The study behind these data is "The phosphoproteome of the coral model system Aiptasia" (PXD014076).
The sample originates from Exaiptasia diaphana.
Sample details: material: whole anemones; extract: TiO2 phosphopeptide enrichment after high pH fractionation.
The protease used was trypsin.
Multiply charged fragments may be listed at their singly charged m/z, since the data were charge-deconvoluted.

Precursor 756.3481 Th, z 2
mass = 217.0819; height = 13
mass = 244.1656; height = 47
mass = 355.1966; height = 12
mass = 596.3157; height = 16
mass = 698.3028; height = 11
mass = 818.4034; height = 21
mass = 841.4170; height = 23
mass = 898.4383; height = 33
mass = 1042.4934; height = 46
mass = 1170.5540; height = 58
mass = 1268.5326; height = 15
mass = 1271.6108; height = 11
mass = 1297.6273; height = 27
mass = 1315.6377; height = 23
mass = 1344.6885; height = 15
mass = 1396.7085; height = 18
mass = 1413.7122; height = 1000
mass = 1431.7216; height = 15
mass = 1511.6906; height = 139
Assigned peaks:
| m/z | ion |
|---|---|
| 244.1656 | y2+ |
| 818.4034 | y7+ |
| 1344.6885 | y11+ |
| 1268.5326 | b10+ |
| 355.1966 | y3-NH3+ |
| 596.3157 | b5-H3PO4+ |
| 1042.4934 | b9-H3PO4+ |
| 1170.5540 | b10-H3PO4+ |
| 1511.6906 | precursor+ |
What it could be:
  S(+79.97)REQLPAYDQPK | 90%
PTMs: phosphorylation on S1 | Calculated monoisotopic mass: 1510.6817 Da | Precursor mass error: -0.1 ppm | Explained intensity: 24% | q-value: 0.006 | Species: Exaiptasia diaphana | Measured neutral mass: 1510.682 Da | Termini: one end was not made by the enzyme | Order not fixed by the main ion series: R2-L5, P6-Q10, P11-K12